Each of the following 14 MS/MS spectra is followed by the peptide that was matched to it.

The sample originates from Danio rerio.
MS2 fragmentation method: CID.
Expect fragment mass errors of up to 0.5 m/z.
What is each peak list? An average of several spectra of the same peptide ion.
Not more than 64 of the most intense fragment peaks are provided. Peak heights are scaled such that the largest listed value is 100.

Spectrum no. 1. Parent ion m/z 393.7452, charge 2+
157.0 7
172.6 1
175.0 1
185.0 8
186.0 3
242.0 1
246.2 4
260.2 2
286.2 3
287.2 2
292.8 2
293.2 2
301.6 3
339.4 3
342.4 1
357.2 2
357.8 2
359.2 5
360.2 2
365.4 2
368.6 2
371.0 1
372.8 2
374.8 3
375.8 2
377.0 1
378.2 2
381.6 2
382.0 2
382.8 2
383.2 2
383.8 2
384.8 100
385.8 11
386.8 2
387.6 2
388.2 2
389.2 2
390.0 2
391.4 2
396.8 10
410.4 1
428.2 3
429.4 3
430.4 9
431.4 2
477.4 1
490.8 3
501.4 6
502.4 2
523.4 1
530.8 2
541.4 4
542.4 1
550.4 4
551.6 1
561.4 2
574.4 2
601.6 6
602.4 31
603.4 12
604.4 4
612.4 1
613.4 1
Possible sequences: {"AITAALAR": "very high"}
Mods: none
Bonds covered: 5 of 7
Assignments: y2 246.2, y3 359.2, y4 430.4, y5 501.4, y6 602.4, b2 185.0, b3 286.2, b4 357.2, b5 428.2, b6 541.4, precursor-H2O++ 384.8, y4 isotope 431.4, y5 isotope 502.4, b6 isotope 542.4, y6 isotope 603.4

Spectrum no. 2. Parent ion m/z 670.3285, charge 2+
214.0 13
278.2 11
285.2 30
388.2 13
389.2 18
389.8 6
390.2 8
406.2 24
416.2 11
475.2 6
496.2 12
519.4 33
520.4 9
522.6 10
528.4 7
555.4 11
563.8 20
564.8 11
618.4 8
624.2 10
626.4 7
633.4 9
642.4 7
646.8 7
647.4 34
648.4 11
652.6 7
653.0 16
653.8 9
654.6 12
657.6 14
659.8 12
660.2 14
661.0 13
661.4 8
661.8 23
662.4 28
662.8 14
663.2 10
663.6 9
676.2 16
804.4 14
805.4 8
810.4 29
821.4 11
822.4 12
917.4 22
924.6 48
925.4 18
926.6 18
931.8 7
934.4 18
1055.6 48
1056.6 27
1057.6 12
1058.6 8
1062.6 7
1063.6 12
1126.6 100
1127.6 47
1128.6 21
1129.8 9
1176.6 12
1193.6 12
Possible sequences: {"NVAMNYQIQMK": "very high"}
Mods: none
Bonds covered: 9 of 10
Assignments: y2 278.2, y3 406.2, y4 519.4, y5 647.4, y6 810.4, y7 924.6, y8 1055.6, y8++ 528.4, y9 1126.6, y9++ 563.8, b2 214.0, b3 285.2, b4 416.2, b7 821.4, b8 934.4, b9 1062.6, b10 1193.6, y3-NH3 389.2, b7-NH3 804.4, b8-NH3 917.4, b10-NH3 1176.6, a4 or y3-H2O 388.2, y4 isotope 520.4, y5 isotope 648.4, b7-NH3 isotope 805.4, y7 isotope 925.4, y8 isotope 1056.6, y9 isotope 1127.6

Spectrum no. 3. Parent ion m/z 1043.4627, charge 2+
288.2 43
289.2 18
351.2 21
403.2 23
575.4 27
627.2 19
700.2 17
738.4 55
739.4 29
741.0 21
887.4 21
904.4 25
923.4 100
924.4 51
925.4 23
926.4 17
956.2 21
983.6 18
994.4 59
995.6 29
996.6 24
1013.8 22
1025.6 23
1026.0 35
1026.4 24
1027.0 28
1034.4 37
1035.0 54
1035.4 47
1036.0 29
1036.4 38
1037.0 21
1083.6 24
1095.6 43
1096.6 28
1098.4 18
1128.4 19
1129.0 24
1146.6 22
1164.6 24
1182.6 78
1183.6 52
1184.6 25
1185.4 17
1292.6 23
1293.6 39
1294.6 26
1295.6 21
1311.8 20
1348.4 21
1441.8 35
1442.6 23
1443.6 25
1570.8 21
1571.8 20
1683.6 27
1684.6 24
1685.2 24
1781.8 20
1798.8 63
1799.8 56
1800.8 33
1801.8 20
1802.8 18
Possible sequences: {"Q(pyro)KFEEMQSTAGQYGDDLR": "very high"}
Mods: cyclisation to pyroglutamate on Q1
Bonds covered: 10 of 17
Assignments: y2 288.2, y3 403.2, y5 575.4, y6 738.4, y8 923.4, y9 994.4, y10 1095.6, y11 1182.6, y13 1441.8, y14 1570.8, b7 904.4, b12 1348.4, b15 1683.6, b16 1798.8, y11-H2O 1164.6, y12-H2O 1292.6, b5-H2O 627.2, b7-NH3 887.4, b10-NH3 1146.6, b16-NH3 1781.8, precursor-H2O++ 1034.4, precursor-NH3++ 1035.4, y6 isotope 739.4, y8 isotope 924.4, y9 isotope 995.6, y10 isotope 1096.6, y11 isotope 1183.6, y14 isotope 1571.8, b15 isotope 1684.6, b16 isotope 1799.8

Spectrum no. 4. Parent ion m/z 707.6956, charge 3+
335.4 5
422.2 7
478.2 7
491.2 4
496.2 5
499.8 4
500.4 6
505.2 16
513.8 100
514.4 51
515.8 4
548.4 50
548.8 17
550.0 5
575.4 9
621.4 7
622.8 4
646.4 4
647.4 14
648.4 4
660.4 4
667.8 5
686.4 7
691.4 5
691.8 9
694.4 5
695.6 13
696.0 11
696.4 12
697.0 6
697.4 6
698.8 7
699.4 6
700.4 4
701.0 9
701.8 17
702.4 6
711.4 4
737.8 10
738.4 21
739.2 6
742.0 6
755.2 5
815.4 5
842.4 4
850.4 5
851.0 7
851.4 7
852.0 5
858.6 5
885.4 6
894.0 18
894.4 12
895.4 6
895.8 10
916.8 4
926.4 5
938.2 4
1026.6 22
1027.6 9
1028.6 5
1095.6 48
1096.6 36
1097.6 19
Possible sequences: {"HGVQPQPNPAPYTIQASSTK": "very high"}
Mods: none
Bonds covered: 6 of 19
Assignments: y6 621.4, y9++ 499.8, y10 1095.6, y10++ 548.4, y14++ 737.8, b6 647.4, b10 1026.6, b10++ 513.8, b13++ 694.4, b17++ 894.0, precursor-H2O+++ 701.8, b6 isotope 648.4, b10 isotope 1027.6, y10 isotope 1096.6

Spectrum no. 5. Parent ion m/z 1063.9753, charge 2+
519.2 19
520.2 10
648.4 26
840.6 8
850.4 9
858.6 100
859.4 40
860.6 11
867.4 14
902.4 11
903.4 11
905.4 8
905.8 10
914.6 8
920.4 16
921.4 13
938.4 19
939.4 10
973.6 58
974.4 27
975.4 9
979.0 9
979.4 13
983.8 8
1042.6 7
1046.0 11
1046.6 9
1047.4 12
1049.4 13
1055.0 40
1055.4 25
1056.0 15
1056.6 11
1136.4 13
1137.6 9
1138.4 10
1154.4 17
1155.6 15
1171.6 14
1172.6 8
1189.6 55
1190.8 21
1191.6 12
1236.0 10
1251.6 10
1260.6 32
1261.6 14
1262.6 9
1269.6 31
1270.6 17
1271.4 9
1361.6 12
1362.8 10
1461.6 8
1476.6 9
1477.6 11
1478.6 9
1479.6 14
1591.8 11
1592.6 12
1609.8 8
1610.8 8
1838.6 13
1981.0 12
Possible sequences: {"AVFSMDDTAESDPIETEAAK": "very high"}
Mods: none
Bonds covered: 13 of 19
Assignments: y5 519.2, y6 648.4, y8 858.6, y9 973.6, y11 1189.6, y12 1260.6, y13 1361.6, y14 1476.6, y15 1591.8, y17++ 905.4, y18++ 979.0, b8 867.4, b9 938.4, b11 1154.4, b12 1269.6, b14 1479.6, b17 1838.6, b19 1981.0, y10-H2O 1042.6, y11-H2O 1171.6, b9-H2O 920.4, b10-H2O 1049.4, b11-H2O 1136.4, b12-H2O 1251.6, b14-H2O 1461.6, precursor-H2O++ 1055.0, y8 isotope 859.4, b9 isotope 939.4, y9 isotope 974.4, b11-H2O isotope 1137.6, b11 isotope 1155.6, y11-H2O isotope 1172.6, y12 isotope 1261.6, b12 isotope 1270.6

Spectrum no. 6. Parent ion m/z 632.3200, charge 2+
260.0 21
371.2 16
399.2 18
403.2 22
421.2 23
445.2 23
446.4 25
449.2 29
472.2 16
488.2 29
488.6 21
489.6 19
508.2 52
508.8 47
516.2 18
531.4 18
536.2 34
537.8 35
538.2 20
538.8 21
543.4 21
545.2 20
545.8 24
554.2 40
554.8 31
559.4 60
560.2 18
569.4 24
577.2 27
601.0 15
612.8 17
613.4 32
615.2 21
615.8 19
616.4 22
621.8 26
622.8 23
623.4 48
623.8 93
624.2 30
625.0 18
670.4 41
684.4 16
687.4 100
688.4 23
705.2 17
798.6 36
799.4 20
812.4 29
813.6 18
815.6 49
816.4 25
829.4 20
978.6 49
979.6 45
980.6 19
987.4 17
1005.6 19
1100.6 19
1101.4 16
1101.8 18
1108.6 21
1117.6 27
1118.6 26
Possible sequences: {"GVEYQQNGQIK": "very high"}
Mods: none
Bonds covered: 7 of 10
Assignments: y4 445.2, y5 559.4, y6 687.4, y7 815.6, y8 978.6, y9++ 554.2, b4 449.2, b5 577.2, b10 1117.6, b9-NH3 987.4, b10-NH3 1100.6, a4 421.2, precursor-H2O++ 623.4, y7 isotope 816.4, b10-NH3 isotope 1101.4

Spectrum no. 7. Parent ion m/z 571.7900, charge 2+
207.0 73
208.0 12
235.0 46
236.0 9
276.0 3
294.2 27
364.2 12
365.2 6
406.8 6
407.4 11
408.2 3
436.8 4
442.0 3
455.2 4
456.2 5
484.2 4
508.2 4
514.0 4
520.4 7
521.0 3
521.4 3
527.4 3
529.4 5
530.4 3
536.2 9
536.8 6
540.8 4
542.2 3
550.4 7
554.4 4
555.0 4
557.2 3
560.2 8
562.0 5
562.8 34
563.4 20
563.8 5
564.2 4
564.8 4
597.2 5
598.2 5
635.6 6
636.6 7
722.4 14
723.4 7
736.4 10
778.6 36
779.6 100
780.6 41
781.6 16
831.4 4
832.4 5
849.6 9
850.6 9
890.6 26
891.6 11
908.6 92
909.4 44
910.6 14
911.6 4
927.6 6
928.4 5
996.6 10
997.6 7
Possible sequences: {"AYEGSDLIFK": "very high"}
Mods: none
Bonds covered: 8 of 9
Assignments: y2 294.2, y3 407.4, y4 520.4, y5 635.6, y6 722.4, y7 779.6, y8 908.6, b2 235.0, b3 364.2, b5 508.2, b7 736.4, b8 849.6, b9 996.6, y8-H2O 890.6, b8-H2O 831.4, a2 207.0, precursor-H2O++ 562.8, y3 isotope 408.2, y6 isotope 723.4, y7 isotope 780.6, y8-H2O isotope 891.6, y8 isotope 909.4, b9 isotope 997.6

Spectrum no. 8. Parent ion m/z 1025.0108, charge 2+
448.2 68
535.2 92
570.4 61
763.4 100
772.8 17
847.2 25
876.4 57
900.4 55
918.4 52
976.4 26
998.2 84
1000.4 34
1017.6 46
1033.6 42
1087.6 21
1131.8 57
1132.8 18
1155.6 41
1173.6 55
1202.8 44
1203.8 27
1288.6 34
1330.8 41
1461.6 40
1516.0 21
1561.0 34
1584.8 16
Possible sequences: {"EC(cam)AQVMQAVGVIDLSPFGK": "very high"}
Mods: carbamidomethylation on C2
Bonds covered: 10 of 18
Assignments: y4 448.2, y5 535.2, y7 763.4, y8 876.4, y11 1131.8, y12 1202.8, y13 1330.8, y14 1461.6, y15 1561.0, b7 847.2, b8 918.4, b9 1017.6, b11 1173.6, b5-H2O 570.4, b8-H2O 900.4, b11-H2O 1155.6, b15-NH3 1584.8, y11 isotope 1132.8, y12 isotope 1203.8

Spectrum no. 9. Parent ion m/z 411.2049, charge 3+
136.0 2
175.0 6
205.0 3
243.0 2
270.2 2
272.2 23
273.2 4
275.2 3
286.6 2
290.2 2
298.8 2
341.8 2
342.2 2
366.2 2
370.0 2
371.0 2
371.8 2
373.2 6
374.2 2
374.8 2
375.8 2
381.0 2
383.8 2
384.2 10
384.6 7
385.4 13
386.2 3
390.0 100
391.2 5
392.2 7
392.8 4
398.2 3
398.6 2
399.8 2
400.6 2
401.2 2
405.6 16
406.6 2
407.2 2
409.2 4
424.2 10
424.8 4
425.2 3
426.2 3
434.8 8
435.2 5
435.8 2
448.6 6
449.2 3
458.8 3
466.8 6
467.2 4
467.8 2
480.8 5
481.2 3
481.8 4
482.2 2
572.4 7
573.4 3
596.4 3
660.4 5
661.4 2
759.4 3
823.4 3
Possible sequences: {"IRDM(ox)QYHPR": "very high"}
Mods: oxidation on M4
Bonds covered: 4 of 8
Assignments: y2 272.2, y3 409.2, y4 572.4, y6++ 424.2, b3 385.4, b5 660.4, b6 823.4, b7++ 480.8, precursor-H2O+++ 405.6, b3 isotope 386.2, y4 isotope 573.4, b5 isotope 661.4

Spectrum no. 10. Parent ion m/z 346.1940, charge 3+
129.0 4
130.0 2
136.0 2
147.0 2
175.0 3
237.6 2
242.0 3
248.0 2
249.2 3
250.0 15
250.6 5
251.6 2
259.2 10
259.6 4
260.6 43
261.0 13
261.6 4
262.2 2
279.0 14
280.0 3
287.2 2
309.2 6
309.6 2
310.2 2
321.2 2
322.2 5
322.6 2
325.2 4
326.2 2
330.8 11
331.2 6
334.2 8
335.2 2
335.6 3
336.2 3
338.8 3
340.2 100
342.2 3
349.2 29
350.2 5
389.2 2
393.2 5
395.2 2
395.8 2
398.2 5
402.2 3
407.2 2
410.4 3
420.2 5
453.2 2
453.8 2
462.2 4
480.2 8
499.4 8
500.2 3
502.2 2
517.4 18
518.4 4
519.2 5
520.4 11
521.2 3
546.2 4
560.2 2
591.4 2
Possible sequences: {"LKYDPATTK": "very high"}
Mods: none
Bonds covered: 3 of 8
From protein: Carbonic anhydrase (cahz, Q92051)
Assignments: y3 349.2, y4 420.2, y5 517.4, y5++ 259.2, b4 520.4, b4++ 260.6, y5-H2O 499.4, precursor-H2O+++ 340.2, y3 isotope 350.2, y5-H2O isotope 500.2, y5 isotope 518.4

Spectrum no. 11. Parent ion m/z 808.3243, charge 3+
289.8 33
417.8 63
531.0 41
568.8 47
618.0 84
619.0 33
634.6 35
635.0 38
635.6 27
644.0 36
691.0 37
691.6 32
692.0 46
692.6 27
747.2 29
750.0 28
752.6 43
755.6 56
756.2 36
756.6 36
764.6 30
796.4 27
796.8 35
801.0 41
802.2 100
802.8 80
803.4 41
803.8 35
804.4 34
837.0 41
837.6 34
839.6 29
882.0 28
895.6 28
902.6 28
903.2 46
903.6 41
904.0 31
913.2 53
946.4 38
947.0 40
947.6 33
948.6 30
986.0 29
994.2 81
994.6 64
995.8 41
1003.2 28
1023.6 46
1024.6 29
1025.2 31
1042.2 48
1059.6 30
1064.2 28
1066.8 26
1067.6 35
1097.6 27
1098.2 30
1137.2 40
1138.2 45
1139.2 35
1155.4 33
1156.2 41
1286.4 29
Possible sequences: {"DNFGGQMYELMDDC(cam)ESIQDR": "very high"}
Mods: carbamidomethylation on C14
Bonds covered: 13 of 19
Assignments: y2 289.8, y3 417.8, y4 531.0, y5 618.0, y6 747.2, y9 1137.2, y10++ 634.6, y11++ 691.0, y12++ 755.6, y13++ 837.0, y14++ 902.6, y17++ 1023.6, y18++ 1097.6, b7 750.0, b8 913.2, b9 1042.2, b11 1286.4, b11++ 644.0, b15++ 903.6, b16++ 947.0, b17++ 1003.2, b18++ 1067.6, precursor-H2O+++ 802.2

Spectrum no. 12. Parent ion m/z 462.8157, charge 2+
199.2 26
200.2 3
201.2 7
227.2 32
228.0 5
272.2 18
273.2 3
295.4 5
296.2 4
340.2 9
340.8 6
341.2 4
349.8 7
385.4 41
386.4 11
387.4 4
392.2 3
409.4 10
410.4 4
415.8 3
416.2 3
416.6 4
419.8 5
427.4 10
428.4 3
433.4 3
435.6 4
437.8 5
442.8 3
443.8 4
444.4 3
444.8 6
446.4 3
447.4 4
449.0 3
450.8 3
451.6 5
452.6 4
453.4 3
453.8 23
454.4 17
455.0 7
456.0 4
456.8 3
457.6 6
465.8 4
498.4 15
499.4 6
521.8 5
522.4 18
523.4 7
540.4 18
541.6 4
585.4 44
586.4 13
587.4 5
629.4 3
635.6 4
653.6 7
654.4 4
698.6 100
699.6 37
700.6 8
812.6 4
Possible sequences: {"ILLSILPR": "very high"}
Mods: none
Bonds covered: 5 of 7
Assignments: y2 272.2, y3 385.4, y4 498.4, y5 585.4, y6 698.6, b2 227.2, b3 340.2, b4 427.4, b5 540.4, b6 653.6, b4-H2O 409.4, b5-H2O 522.4, a2 199.2, precursor-H2O++ 453.8, y3 isotope 386.4, b4 isotope 428.4, y4 isotope 499.4, b5-H2O isotope 523.4, b5 isotope 541.6, y5 isotope 586.4, b6 isotope 654.4, y6 isotope 699.6

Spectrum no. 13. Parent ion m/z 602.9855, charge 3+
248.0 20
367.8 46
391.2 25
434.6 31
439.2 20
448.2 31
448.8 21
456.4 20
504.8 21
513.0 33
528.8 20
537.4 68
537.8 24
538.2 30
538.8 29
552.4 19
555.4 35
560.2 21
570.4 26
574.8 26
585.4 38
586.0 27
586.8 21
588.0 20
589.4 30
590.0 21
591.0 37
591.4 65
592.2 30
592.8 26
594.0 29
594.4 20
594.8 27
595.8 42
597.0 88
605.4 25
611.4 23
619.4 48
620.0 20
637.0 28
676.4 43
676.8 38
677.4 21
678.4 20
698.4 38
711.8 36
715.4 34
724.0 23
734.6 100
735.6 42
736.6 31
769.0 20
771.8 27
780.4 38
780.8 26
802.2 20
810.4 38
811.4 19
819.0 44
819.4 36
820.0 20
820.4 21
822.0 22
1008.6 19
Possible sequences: {"AVTIANQTNC(cam)PLYITK": "very high"}
Mods: carbamidomethylation on C10
Bonds covered: 10 of 15
Assignments: y2 248.0, y6 734.6, y8 1008.6, y8++ 504.8, y9++ 555.4, y10++ 619.4, y11++ 676.4, y12++ 711.8, y14++ 819.0, b5 456.4, b6 570.4, b7 698.4, b10++ 537.4, b11++ 586.0, b13++ 724.0, b14++ 780.4, b6-H2O 552.4, b15-H2O++ 822.0, precursor-H2O+++ 597.0, y6 isotope 735.6

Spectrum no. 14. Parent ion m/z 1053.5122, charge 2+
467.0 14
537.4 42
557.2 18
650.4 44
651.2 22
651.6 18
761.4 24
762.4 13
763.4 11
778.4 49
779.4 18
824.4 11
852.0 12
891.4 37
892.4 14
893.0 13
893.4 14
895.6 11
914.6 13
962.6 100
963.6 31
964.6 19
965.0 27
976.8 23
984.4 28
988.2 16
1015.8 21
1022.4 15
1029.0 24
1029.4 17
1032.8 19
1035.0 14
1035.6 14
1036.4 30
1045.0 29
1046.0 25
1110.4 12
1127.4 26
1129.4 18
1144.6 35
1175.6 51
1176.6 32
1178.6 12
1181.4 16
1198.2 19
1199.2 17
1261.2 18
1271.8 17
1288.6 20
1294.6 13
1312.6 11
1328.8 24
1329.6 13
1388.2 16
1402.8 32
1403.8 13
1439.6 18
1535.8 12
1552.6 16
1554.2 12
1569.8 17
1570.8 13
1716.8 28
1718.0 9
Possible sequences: {"MENAEENLNVALQLFQDK": "very high"}
Mods: none
Bonds covered: 10 of 17
Assignments: y4 537.4, y5 650.4, y6 778.4, y7 891.4, y8 962.6, y10 1175.6, y11 1288.6, y12 1402.8, y17++ 988.2, b10 1144.6, b12 1328.8, b14 1569.8, b15 1716.8, y6-NH3 761.4, y11-NH3 1271.8, b5-H2O 557.2, b10-NH3 1127.4, b13-NH3 1439.6, y6-NH3 isotope 762.4, y6 isotope 779.4, y7 isotope 892.4, y8 isotope 963.6, y10 isotope 1176.6, y12 isotope 1403.8, b14 isotope 1570.8, b15 isotope 1718.0